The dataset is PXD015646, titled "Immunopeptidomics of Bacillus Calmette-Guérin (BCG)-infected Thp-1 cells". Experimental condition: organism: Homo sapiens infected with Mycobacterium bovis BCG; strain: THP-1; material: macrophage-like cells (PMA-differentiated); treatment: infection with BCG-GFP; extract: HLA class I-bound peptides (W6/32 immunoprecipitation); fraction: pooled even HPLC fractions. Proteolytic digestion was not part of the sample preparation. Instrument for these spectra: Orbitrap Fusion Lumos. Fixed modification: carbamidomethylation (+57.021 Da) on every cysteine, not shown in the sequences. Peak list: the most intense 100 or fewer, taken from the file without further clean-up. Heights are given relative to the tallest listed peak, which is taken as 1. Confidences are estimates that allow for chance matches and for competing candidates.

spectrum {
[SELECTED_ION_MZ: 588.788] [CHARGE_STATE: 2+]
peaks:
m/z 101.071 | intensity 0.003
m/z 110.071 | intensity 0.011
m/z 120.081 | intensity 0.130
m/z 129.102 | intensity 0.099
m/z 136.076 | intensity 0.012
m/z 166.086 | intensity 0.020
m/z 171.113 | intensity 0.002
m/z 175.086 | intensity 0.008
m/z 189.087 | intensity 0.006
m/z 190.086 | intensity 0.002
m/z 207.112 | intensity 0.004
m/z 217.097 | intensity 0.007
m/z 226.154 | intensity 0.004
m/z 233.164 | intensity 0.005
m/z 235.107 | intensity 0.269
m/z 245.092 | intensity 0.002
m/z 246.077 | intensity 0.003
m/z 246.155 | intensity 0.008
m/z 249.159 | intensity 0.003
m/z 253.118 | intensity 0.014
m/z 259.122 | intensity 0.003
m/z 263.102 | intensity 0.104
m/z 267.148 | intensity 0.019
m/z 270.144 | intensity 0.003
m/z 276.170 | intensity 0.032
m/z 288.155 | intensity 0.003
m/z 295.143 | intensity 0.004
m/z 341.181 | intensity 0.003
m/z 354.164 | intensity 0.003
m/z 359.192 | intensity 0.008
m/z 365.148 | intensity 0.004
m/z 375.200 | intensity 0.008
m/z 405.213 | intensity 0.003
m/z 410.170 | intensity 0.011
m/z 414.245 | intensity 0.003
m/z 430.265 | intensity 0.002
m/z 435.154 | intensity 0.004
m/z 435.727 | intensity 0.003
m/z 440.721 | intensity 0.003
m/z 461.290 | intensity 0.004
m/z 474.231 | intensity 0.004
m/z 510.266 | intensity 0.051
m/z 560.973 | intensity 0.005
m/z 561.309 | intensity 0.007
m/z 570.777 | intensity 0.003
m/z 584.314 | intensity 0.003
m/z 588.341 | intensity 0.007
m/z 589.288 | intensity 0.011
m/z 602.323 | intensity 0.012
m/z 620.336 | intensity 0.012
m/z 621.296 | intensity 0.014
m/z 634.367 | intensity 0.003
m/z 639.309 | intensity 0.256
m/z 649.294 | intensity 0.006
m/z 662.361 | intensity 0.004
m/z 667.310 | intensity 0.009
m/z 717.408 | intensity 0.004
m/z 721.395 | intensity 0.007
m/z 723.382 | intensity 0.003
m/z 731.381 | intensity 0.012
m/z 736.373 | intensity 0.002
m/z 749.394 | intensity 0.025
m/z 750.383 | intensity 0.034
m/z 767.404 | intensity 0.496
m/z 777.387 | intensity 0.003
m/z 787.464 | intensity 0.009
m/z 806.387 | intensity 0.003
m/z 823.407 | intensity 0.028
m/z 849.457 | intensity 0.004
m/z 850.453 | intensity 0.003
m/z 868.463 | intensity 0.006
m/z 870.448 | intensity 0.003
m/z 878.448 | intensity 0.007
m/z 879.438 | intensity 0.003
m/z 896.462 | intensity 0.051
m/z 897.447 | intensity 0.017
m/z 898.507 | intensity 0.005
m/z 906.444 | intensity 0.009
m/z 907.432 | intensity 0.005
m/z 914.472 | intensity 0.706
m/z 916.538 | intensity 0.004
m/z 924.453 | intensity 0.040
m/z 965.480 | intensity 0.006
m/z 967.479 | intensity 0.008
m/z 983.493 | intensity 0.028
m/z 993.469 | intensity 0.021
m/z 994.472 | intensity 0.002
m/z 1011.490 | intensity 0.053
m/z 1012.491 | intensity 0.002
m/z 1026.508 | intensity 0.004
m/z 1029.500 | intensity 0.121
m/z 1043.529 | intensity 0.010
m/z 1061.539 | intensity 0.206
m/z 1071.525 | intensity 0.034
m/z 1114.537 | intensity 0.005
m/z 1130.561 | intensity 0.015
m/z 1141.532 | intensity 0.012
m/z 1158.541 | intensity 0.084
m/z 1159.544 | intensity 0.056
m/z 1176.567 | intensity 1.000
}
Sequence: DFFKERTSF
Posterior probability: 0.99
Alternative assignments: none
PTMs: none; Formula: C55H77N13O16; Theoretical neutral mass: 1175.5611 Da; Source protein: Phospholipid phosphatase 1 (PLPP1, O14494); Position in protein: 248-256; Measured neutral mass: 1175.561 Da
Explained peaks: p+ = 1176.567 | y7+ = 914.472 | y6+ = 767.404 | a2+ = 235.107 | y5+ = 639.309 | y8+ = 1061.539 | immonium F = 120.081 | b2+ = 263.102 | b8+ = 1011.490 | y7-H2O+ = 896.462 | y4+ = 510.266 | b7+ = 924.453 | y6-NH3+ = 750.383 | FK internal = 276.170 | b6+ = 823.407 | a8+ = 983.493 | y6-H2O+ = 749.394 | b8-H2O+ = 993.469 | y1+ = 166.086 | FF-CO internal = 267.148 | y7-NH3+ = 897.447 | y5-H2O+ = 621.296 | y2+ = 253.118 | b3+ = 410.170 | y8-H2O+ = 1043.529 | b5+ = 667.310 | b7-H2O+ = 906.444 | y6-H2O++ = 375.200 | FKER internal = 561.309 | TS internal = 189.087 | b5-H2O+ = 649.294 | b7-NH3+ = 907.432 | FF internal = 295.143 | ERTS internal = 474.231 | b6-NH3+ = 806.387 | y3+ = 354.164 | FKE internal = 405.213 | KER internal = 414.245 | b8-H2O+ M+1 = 994.472 | b8+ M+1 = 1012.491 | b2-H2O+ = 245.092